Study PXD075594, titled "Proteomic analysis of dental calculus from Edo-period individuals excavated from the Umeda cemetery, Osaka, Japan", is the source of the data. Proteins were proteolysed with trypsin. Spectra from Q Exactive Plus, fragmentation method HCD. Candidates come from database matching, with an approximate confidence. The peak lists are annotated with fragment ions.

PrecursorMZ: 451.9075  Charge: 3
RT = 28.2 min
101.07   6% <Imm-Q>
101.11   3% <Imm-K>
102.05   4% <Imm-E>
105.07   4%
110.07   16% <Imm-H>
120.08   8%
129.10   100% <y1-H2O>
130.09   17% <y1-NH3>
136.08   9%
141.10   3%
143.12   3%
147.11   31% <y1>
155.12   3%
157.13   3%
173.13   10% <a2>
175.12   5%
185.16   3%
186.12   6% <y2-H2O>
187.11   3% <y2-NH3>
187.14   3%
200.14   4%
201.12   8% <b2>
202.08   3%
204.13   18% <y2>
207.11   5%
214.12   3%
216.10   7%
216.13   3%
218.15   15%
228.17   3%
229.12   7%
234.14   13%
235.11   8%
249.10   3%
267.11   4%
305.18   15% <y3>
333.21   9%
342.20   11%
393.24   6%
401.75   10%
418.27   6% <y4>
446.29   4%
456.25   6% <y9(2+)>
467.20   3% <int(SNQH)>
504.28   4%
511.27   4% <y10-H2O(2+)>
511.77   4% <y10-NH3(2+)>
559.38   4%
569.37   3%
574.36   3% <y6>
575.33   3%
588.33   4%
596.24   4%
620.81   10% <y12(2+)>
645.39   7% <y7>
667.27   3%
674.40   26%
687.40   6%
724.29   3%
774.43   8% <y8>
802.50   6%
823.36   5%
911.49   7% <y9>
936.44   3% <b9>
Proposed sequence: LSNQHEAGVLTGK, probability 99%
Calculated mass: 1352.7048 Da; Matched intensity: 56%; Observed mass: 1352.701 Da